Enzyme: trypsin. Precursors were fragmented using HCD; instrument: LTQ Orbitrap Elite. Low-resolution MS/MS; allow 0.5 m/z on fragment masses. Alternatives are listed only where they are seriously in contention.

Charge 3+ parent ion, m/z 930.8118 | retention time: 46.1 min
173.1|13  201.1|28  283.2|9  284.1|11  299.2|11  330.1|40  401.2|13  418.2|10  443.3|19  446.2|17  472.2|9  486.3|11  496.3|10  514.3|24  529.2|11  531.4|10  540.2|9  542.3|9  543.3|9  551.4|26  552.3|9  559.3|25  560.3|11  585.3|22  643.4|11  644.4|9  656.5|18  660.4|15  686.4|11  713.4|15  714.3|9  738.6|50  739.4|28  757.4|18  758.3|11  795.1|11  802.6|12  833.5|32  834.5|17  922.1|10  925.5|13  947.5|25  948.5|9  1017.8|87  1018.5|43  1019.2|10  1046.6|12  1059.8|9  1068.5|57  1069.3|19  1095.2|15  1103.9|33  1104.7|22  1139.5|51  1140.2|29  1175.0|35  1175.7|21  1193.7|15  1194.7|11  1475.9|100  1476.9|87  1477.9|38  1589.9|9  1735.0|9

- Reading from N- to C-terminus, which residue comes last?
  Residue: lysine (K).

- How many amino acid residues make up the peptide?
  27 residues long.

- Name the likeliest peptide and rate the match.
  {"AEELAAATPNSFIPGQFVNPANPAVHK": 0.99}

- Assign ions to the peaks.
  173.1 a2+, 201.1 b2+, 284.1 y2+, 330.1 b3+, 443.3 b4+, 486.3 a5+, 496.3 b5-H2O+, 514.3 b5+, 551.4 y5+, 552.3 y5+ isotope, 585.3 b6+, 656.5 b7+, 738.6 y14++, 757.4 b8+, 795.1 y15++, 833.5 y8+, 834.5 y8+ isotope, 947.5 y9+, 948.5 y9+ isotope, 1017.8 y19++, 1019.2 b20-H2O++, 1046.6 y10+, 1068.5 y20++, 1103.9 y21++, 1139.5 y22++, 1175.0 y23++, 1175.7 y11-H2O+, 1193.7 y11+, 1194.7 y11+ isotope, 1475.9 y14+, 1476.9 y14+ isotope

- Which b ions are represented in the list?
  b2, b3, b4, b5, b6, b7 and b8.